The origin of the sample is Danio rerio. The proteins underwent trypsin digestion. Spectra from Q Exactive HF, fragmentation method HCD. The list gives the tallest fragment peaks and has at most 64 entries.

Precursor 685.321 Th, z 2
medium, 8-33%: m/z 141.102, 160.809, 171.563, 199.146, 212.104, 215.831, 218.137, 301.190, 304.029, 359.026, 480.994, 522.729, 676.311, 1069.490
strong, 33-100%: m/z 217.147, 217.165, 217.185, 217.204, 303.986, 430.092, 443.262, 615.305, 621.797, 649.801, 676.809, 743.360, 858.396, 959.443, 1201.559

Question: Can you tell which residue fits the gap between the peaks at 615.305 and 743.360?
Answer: They sit 128.055 apart, and that matches glutamine (Q) (residue mass 128.059).

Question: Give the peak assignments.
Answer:
301.190 → y3+ +GPK
443.262 → y5+ +AA
615.305 → y7+ +GD
743.360 → y8+ +Q
858.396 → y9+ +D
959.443 → y10+ +T
1201.559 → y12+ +NQ
649.801 → y13++ +P
1069.490 → y11-H2O+
141.102 → a2+
676.311 → precursor-H2O++
676.809 → precursor-NH3++
212.104 → internal PN

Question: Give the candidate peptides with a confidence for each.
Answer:
1. APNQTDQGDAAGPK (prob. 99%)

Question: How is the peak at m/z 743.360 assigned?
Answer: mz=743.360; ion=y8+; description=the last 8 residues (QGDAAGPK), charge 1+

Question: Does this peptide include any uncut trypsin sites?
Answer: Zero.

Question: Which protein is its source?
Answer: Enolase-phosphatase E1 (si:ch211-137a8.4, X1WH50), residues 111 to 124.

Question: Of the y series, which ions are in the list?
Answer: y3, y5, y7, y8, y9, y10, y12 and y13.